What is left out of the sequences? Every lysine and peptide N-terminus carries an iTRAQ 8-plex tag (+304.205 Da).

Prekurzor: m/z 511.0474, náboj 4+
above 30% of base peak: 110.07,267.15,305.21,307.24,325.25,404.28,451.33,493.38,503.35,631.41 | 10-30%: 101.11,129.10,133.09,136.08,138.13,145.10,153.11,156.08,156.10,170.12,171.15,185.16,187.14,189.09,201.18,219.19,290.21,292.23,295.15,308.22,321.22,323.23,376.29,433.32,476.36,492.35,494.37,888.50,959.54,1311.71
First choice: VVAGVAN[Ammonia-loss]ALAHKYH
Estimated confidence: 0.70
Neutral mass: 2040.160 Da
Assignments: 156.08: y1 +H; 888.50: y4 +HKY; 959.54: y5 +A; 1311.71: y9; 404.28: b1 +V; 503.35: b2 +V; 631.41: b4 +AG; 376.29: a1; 110.07: immonium H; 136.08: immonium Y

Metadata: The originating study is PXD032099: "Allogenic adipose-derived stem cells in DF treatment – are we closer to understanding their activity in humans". Derived from Homo sapiens. The sample: material: wound scraping; clinical group: neuropathic diabetic foot ulcer. The peptides result from digestion with trypsin. The measurements were made on Q Exactive. The peak lists were processed by MaxQuant, which moves fragments of known charge to their 1+ m/z.